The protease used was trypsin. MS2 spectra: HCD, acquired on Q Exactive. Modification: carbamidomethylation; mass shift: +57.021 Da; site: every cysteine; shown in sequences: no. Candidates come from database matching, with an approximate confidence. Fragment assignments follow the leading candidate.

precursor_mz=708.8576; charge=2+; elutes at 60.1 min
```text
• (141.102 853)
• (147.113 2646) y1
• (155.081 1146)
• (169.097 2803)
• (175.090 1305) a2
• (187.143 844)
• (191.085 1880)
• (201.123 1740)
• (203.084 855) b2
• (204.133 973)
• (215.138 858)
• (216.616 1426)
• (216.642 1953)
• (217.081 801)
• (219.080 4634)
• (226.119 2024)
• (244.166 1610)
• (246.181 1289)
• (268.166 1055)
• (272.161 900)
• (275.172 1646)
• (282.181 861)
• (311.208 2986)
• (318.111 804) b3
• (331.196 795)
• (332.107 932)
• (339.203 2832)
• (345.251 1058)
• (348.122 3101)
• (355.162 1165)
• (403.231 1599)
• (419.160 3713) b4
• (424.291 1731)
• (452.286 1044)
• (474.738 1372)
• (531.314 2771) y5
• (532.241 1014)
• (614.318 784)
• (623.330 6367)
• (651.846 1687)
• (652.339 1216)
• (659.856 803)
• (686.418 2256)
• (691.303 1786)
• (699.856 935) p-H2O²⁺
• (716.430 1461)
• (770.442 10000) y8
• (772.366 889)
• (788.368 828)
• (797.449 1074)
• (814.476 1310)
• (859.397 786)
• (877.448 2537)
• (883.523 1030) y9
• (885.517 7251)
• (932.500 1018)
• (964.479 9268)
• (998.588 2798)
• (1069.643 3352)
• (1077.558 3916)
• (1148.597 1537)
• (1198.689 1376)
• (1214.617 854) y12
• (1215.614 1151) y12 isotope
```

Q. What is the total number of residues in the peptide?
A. The peptide has 14 residues.

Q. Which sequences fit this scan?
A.
  AMDTDLPAAPSLSK - 99%

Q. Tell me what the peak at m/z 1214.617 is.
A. It is y12 at m/z 1214.617: the last 12 residues (DTDLPAAPSLSK), charge 1+.

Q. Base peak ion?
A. m/z 770.442 is due to y8, that is, the last 8 residues (PAAPSLSK), charge 1+.

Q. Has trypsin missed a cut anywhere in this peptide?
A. Missed sites: 0.

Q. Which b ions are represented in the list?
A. b2, b3 and b4.